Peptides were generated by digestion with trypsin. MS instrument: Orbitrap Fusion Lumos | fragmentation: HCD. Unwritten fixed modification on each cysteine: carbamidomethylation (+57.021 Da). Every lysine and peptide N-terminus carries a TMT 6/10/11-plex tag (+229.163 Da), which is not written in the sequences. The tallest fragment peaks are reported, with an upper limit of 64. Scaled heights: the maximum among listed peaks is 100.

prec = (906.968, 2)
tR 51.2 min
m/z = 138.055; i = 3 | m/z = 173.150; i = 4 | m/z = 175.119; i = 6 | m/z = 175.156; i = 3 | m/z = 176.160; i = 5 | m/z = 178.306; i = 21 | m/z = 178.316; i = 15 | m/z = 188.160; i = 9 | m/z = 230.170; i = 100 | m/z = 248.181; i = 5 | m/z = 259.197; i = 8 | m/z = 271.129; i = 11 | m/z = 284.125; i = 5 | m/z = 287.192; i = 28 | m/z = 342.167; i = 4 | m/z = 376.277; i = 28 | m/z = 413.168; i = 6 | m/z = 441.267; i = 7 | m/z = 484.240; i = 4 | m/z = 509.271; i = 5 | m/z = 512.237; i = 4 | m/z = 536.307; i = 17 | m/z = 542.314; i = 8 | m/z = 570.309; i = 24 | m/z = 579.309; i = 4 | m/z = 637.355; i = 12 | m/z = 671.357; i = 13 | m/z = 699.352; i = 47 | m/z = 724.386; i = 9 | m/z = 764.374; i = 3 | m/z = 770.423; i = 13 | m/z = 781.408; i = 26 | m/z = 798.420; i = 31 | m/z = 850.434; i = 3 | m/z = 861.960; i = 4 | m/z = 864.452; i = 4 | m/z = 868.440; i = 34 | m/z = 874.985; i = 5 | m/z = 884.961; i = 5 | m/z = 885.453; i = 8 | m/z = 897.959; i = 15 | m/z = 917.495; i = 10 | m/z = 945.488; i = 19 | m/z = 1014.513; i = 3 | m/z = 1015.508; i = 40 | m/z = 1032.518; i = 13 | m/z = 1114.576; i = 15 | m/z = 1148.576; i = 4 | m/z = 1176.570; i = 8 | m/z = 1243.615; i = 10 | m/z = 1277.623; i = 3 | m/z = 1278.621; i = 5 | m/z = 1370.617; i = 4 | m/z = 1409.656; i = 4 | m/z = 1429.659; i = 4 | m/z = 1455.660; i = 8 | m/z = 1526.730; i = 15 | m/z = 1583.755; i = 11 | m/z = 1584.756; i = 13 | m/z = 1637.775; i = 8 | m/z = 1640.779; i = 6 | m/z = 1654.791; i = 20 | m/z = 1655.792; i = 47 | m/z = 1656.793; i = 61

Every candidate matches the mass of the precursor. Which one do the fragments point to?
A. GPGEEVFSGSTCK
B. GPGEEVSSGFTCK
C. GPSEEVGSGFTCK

(A)
For the b and y ions, the match counts are 19 for A, 16 for B and 9 for C.

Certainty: very strong, 99%
Fragment assignments: 230.170 cleaved tag, 699.352 b5, 1015.508 y7, 868.440 y6, 798.420 b6, 287.192 b1, 376.277 y1, 781.408 y5, 570.309 b4, 945.488 b7, 536.307 y2, 897.959 prec-H2O(2+), 1114.576 y8, 1526.730 y12, 671.357 a5, 770.423 a6, 1032.518 b8, 637.355 y3, 917.495 a7, 1243.615 y9, 724.386 y4, 542.314 a4, 259.197 a1, 1176.570 b10, 441.267 b3, 413.168 int(PGEE), 284.125 int(PGE), 1278.621 b11 M+1, 512.237 int(PGEEV), 1148.576 a10, 764.374 y5-NH3, 1277.623 b11, 850.434 y6-H2O, 1014.513 b8-H2O